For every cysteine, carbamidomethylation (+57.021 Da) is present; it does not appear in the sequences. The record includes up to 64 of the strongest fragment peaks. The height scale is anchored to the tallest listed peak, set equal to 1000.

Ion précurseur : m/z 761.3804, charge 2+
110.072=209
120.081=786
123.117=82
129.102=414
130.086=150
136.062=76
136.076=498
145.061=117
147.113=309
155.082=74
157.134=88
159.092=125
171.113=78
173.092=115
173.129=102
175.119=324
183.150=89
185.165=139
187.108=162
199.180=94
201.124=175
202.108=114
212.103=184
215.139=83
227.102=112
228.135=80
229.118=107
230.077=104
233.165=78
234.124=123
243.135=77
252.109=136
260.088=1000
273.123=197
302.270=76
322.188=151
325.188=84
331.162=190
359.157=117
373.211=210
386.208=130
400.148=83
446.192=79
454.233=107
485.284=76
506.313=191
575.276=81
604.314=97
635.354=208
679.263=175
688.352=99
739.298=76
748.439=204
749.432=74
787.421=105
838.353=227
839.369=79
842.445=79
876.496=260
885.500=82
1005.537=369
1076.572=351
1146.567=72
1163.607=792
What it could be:
  SGDVSAEQLEALFR: 99%
Mods: none; Chemical formula: C65H104N18O24; Matched intensity: 48%; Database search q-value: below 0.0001; Source protein: Cwf19-like C-terminal domain-containing protein (Esi_0116_0007, D8LD91)
Explained peaks:
* 120.08 = immonium F
* 145.06 = b2
* 175.12 = y1
* 187.11 = int(VS)
* 215.14 = int(LE-28)
* 243.14 = int(LE)
* 260.09 = b3
* 322.19 = y2
* 331.16 = a4
* 359.16 = b4
* 446.19 = b5
* 506.31 = y4
* 635.35 = y5
* 748.44 = y6
* 876.50 = y7
* 1005.54 = y8
* 1076.57 = y9
* 1146.57 = y10-17
* 1163.61 = y10

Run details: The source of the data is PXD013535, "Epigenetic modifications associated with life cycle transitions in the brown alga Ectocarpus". The sample is from Ectocarpus siliculosus. Digestion enzyme: trypsin. Acquired on Q Exactive HF-X with HCD.